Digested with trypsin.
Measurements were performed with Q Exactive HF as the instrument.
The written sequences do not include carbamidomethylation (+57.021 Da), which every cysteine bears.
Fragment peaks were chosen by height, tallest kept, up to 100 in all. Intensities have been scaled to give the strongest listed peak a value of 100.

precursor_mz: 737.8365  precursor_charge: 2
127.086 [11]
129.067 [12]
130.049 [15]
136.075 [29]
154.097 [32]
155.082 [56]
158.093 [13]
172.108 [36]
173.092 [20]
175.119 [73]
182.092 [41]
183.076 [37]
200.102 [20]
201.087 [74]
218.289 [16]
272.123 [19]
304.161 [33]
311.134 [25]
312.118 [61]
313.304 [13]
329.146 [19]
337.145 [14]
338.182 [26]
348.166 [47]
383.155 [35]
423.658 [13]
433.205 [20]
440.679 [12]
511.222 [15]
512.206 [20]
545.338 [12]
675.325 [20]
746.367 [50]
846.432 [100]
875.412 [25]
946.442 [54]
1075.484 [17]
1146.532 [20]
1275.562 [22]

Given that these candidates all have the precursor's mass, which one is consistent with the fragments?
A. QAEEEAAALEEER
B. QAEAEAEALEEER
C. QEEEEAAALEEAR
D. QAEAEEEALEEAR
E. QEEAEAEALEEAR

(B)

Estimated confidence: 0.99
Peak assignments: internal-AE (201.087); y1 (175.119); b3-NH3 (312.118); y8 (946.442); y6 (746.367); b2-H2O (182.092); b2-NH3 (183.076); a2 (172.108); b4-NH3 (383.155); y2 (304.161); y7 (875.412); b3-H2O (311.134); y11 (1275.562); y10 (1146.532); y5 (675.325); y3 (433.205); internal-AE-CO (173.092); b5-NH3 (512.206); b2 (200.102); b3 (329.146); internal-AEA (272.123); y9 (1075.484); b5-H2O (511.222); y1-NH3 (158.093)